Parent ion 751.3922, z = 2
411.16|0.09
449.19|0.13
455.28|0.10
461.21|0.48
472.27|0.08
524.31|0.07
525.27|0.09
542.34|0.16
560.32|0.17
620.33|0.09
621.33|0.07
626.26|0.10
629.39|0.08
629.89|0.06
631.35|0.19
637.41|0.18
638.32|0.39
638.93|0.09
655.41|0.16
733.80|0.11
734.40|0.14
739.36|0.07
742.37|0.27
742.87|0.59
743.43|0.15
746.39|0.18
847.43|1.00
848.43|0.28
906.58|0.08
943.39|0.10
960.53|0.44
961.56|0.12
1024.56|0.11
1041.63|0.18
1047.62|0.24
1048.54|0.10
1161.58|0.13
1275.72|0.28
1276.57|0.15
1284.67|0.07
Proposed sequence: ILNNSITDAVNEAK
Reliability: 99%
Mods: none
Molecular formula: C63H108N18O24
Calculated mass: 1500.7784 Da
Mass error: -5.7 ppm
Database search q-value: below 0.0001
Protein: AAA+ ATPase domain-containing protein (AB1Y20_001654, A0AB34KE80)
Position in protein: 266-279
Taxon: Prymnesium parvum
Observed mass: 1500.770 Da
Fragment ions:
461.21: y4
560.32: y5 +V
631.35: y6 +A
746.39: y7 +D
847.43: y8 +T
960.53: y9 +I
1047.62: y10 +S
1161.58: y11 +N
1275.72: y12 +N
455.28: b4
542.34: b5 +S
655.41: b6 +I
1041.63: b10
1284.67: b12 +NE
629.39: y12-H2O++
524.31: b5-H2O
525.27: b5-NH3
637.41: b6-H2O
739.36: b7-NH3
1024.56: b10-NH3
638.32: y12++ or b6-NH3
742.87: precursor-H2O++
848.43: y8 iso1
961.56: y9 iso1
1048.54: y10 iso1
1276.57: y12 iso1

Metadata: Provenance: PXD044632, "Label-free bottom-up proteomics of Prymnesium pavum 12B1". Organism of origin: Prymnesium parvum. Sample details: strain: 12B1; material: lyophilized cell pellet; extract: tryptic peptides (urea/SDS lysate). The digestion used trypsin. Fragmentation by CID; spectra measured on Orbitrap Fusion. Fragment tolerance: 0.5 m/z.